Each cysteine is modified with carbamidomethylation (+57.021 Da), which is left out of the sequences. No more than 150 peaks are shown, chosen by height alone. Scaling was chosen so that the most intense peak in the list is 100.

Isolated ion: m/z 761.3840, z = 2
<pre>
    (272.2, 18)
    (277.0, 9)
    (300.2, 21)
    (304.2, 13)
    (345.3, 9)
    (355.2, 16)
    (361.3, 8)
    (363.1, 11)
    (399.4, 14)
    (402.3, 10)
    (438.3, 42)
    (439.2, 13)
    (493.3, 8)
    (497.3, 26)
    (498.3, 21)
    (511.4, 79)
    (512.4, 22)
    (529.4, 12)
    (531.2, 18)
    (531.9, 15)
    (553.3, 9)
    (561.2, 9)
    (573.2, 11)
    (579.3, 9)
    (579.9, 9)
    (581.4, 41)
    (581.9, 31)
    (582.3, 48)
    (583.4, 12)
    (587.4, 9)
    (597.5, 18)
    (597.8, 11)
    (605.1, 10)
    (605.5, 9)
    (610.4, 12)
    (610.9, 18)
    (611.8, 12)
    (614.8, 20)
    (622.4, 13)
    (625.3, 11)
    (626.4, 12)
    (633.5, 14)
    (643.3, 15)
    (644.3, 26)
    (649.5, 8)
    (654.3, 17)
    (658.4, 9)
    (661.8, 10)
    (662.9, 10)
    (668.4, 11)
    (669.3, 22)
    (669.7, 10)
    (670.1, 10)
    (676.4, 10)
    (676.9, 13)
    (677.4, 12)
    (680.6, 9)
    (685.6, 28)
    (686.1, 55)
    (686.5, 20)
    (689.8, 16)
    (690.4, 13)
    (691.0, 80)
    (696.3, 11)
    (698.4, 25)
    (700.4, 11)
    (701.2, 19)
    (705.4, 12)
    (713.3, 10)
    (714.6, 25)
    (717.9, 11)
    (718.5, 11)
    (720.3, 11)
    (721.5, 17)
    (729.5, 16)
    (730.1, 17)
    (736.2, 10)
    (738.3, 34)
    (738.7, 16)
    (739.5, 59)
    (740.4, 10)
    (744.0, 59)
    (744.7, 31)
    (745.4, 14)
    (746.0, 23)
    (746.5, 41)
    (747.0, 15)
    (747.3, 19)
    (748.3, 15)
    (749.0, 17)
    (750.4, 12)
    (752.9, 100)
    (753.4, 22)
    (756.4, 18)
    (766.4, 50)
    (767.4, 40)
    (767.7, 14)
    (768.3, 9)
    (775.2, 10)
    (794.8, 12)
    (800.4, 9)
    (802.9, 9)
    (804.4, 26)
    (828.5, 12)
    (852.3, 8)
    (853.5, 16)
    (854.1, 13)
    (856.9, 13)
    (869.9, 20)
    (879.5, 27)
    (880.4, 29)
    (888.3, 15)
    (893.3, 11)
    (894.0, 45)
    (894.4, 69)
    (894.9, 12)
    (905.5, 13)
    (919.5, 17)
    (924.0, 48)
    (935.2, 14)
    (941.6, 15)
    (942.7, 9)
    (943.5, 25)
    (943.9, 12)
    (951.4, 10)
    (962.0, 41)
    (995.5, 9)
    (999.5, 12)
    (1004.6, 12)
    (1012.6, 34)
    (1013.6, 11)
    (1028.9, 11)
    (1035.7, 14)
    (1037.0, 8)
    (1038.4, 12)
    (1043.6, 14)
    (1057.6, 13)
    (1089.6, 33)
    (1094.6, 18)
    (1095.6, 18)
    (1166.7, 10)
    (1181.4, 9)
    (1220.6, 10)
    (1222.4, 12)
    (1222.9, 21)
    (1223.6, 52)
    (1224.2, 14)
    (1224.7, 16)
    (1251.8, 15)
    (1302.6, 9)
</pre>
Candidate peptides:
#1 IWGAGSALPSSGGFSK: 0.99
Calculated mass: 1520.7623 Da
Precursor mass error: -5.8 ppm
Intensity explained: 11%
Backbone bonds with an ion: 7 of 15
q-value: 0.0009
From protein: Glycolipid transfer protein domain-containing protein (AB1Y20_016312, A0AB34IEV3)
Neutral mass: 1520.753 Da
Order taken from the database: I1-W2, G3-A4, G5-A7, S11-G12, G13-K16
What each peak is: 272.2 -> a2, 300.2 -> b2, 438.3 -> y4, 439.2 -> y4 iso1, 582.3 -> y6, 625.3 -> b7-18, 643.3 -> b7, 669.3 -> y7, 756.4 -> b8, 766.4 -> y8, 853.5 -> b9, 879.5 -> y9, 1094.6 -> y12

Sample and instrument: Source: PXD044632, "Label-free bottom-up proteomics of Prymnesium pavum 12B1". organism=Prymnesium parvum. Lyophilized cells lysed in urea/SDS buffer, sonicated, reduced (DTT), alkylated (IAA), trypsin digested; nanoLC C18 (150 mm) 183-min gradient, Orbitrap Fusion positive mode, data-dependent HCD with ion-trap MS2. Sample details: strain: 12B1; material: lyophilized cell pellet; extract: tryptic peptides (urea/SDS lysate). Enzyme: trypsin. How were the spectra acquired? On Orbitrap Fusion, using CID. Expect fragment mass errors of up to 0.5 m/z.